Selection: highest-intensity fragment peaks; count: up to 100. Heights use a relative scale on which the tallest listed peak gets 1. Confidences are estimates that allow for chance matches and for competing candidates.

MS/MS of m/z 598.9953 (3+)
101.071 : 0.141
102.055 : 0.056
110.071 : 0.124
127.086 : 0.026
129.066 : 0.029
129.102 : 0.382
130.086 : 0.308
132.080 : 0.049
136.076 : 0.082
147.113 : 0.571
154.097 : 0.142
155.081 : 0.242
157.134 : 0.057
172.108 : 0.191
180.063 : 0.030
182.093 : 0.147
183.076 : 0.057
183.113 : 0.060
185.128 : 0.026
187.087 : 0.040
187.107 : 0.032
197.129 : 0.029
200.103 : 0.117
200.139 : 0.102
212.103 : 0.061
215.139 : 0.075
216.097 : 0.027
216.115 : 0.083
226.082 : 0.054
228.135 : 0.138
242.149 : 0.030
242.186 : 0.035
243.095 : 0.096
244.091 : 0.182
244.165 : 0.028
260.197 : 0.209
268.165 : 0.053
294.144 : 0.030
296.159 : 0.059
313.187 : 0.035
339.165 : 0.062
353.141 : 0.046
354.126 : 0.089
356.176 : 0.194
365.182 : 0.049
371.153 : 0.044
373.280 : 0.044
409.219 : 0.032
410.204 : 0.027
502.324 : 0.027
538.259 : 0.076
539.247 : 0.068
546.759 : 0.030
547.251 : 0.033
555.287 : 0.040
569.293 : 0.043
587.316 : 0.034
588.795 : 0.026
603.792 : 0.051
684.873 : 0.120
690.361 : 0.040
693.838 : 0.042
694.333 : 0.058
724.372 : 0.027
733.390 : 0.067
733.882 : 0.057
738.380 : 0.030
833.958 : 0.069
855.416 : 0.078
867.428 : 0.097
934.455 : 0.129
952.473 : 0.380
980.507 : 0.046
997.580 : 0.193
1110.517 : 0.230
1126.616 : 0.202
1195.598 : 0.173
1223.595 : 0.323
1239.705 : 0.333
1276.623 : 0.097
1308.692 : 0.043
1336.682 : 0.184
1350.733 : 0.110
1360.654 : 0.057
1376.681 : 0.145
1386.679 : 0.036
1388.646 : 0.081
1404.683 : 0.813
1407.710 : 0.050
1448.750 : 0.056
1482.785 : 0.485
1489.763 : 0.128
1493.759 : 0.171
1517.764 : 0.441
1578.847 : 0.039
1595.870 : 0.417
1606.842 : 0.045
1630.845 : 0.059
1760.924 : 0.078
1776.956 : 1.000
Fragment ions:
1404.683 b12-18
147.113 y1
1482.785 y12
1517.764 b13-18
1595.870 y13
129.102 y1-18
1239.705 y10
130.086 y1-17
260.197 y2
1126.616 y9
997.580 y8
172.108 a2
244.091 NE internal
182.093 b2-18
101.071 a1
228.135 LN internal
110.071 H immonium
684.873 y11^2+
200.103 b2
1350.733 y11-18
200.139 LN-28 internal
1276.623 b11-17
538.259 b5-18
833.958 y14^2+
539.247 b5-17
733.390 y12-17^2+
296.159 b3-17
1630.845 b14-18
183.076 b2-17
157.134 AL-28 internal
102.055 E immonium
226.082 NE-18 internal
373.280 y3
1578.847 y13-17
313.187 b3
242.186 y2-18
409.219 b4-18
216.097 NE-28 internal
502.324 y4
410.204 b4-17
185.128 AL internal
Call: QALNEIETRHTEIIK
Match confidence: 99%
Mods: none; Elemental formula: C77H131N23O26; Mass error: +0.3 ppm; Bond coverage: 11 of 14; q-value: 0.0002; Precursor neutral mass: 1793.964 Da; Residues whose order the peaks leave open: T8-T11

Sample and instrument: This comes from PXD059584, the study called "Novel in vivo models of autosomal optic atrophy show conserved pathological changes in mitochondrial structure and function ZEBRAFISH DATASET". The sample under study is from Danio rerio. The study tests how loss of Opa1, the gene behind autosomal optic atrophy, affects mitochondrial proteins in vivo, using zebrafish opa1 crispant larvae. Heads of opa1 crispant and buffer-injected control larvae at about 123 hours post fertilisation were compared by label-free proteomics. The protein sample was treated with trypsin for digestion. What were the spectra measured on? Q Exactive. Fragments with a clear isotope pattern were recalculated as singly charged ions.